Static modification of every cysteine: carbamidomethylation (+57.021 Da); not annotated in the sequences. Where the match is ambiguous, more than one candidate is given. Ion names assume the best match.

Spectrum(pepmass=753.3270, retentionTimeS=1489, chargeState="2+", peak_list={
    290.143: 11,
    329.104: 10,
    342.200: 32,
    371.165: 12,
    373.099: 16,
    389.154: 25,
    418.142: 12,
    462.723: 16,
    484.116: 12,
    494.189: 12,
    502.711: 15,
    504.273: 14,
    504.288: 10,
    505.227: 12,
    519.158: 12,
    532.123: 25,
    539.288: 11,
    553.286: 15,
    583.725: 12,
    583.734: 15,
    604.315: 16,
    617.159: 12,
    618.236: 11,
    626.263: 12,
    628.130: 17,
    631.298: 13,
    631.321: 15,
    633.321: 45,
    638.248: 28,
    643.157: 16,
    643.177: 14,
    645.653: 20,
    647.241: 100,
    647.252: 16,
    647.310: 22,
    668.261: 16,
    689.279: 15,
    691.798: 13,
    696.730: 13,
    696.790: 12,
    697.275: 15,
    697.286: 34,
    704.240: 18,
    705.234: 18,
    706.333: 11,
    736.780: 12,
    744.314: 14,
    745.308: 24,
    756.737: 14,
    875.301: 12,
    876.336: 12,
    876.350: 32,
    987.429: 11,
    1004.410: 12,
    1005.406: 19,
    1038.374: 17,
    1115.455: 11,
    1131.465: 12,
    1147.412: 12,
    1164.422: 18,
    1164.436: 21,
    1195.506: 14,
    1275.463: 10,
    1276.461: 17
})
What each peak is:
290.14 y2 +DR
504.27 y4 +LT
633.32 y5 +E
876.35 y6 +Y(ph)
1004.41 y7 +Q
502.71 y7^2
1164.44 y8 +C
647.24 y9^2 +E
696.79 y10^2 +V
342.20 b3 +LVE
1115.46 b8
494.19 y7-17^2
1147.41 y8-17
1275.46 y9-18
1276.46 y9-17
638.25 y9-18^2
744.31 precursor-18^2
418.14 int(ECQ)
532.12 int(CQY(ph))
Ranked matches:
1. LVECQY(ph)ELTDR: highly likely
Chemical formula: C60H97N16O25PS | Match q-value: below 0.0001 | Neutral mass: 1504.639 Da | Stretches of unproven order: D10-R11

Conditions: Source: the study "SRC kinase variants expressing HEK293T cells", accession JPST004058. The sample analysed here came from Homo sapiens. Protein digestion was performed with trypsin.